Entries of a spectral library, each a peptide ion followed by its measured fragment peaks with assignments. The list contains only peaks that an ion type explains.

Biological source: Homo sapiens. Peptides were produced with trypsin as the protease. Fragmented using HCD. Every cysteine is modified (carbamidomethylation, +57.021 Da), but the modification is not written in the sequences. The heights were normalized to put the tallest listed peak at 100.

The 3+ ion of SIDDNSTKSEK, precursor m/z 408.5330
129.1033	10	y1-18
130.0873	5	y1-17
147.1138	9	y1
173.1297	100	a2
201.1249	9	b2
203.0676	9	internal-DD-28
230.0787	2	internal-DN
231.0628	10	internal-DD
258.1465	2	y2-18
276.1564	1	y2
340.1868	2	y6^2+
345.1056	3	internal-DDN
345.1800	2	y3-18
363.1897	13	y3
388.2030	3	y7-18^2+
388.6964	4	y7-17^2+
397.2095	10	y7^2+
432.1406	2	internal-DDNS
445.7185	2	y8-18^2+
446.2121	3	y8-17^2+
454.7217	9	y8^2+
491.2867	4	y4
503.2305	8	y9-18^2+
503.7262	8	y9-17^2+
512.2368	43	y9^2+
568.7798	3	y10^2+
592.3333	9	y5
661.3584	2	y6-18
679.3680	14	y6
776.3828	4	y7-17
793.4115	10	y7
1023.4655	2	y9
Estimated probability: 99%

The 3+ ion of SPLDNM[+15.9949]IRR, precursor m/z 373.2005
112.0887	2	R-17 immonium
157.0989	30	a2
175.1209	14	y1
185.0939	13	b2
314.1966	4	y2-17
321.1991	35	y5-64^2+
326.1736	2	internal-PLD
344.1906	57	y8^3+
344.6873	1	y5-17^2+
353.1986	26	y5^2+
378.7132	38	y6-64^2+
402.2014	1	y6-17^2+
410.7126	38	y6^2+
427.2825	2	y3-17
435.2555	100	y7-64^2+
458.2509	3	y7-18^2+
458.7452	3	y7-17^2+
467.2552	77	y7^2+
472.2468	2	b8^2+
483.7825	24	y8-64^2+
515.7823	14	y8^2+
574.3194	1	y4-17
803.3889	2	y6-17
Estimated probability: 99%